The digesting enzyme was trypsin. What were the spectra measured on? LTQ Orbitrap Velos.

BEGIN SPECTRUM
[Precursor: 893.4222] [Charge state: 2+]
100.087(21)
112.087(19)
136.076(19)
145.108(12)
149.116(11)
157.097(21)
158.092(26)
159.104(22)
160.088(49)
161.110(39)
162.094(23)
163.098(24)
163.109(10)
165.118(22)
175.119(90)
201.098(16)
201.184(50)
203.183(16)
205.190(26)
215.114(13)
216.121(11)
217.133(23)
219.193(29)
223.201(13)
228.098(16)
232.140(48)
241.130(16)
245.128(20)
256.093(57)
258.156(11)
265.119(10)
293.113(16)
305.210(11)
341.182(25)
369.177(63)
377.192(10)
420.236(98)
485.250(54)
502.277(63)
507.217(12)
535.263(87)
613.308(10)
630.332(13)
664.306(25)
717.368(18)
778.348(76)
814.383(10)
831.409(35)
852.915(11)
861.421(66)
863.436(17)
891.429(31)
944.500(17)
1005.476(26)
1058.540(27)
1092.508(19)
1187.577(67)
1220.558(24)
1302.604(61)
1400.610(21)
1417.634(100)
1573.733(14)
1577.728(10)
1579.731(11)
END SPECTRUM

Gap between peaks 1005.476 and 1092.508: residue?
gap=87.032; residue=serine (S); residue mass=87.032

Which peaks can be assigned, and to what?
420.24,b1
175.12,y1
535.26,b2
778.35,b4
1187.58,y10-64
861.42,precursor-64(2+)
502.28,y4-64
1302.60,y11-64
831.41,y7-64
891.43,b5
158.09,y1-17
1005.48,b6
664.31,b3
1220.56,b8
1092.51,b7
112.09,immonium R-17
717.37,y6-64
863.44,a5
630.33,y5-64
258.16,y2-64
305.21,tag ion

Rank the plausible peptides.
  (itraq8)-DDENINSQPFM(ox)R	0.99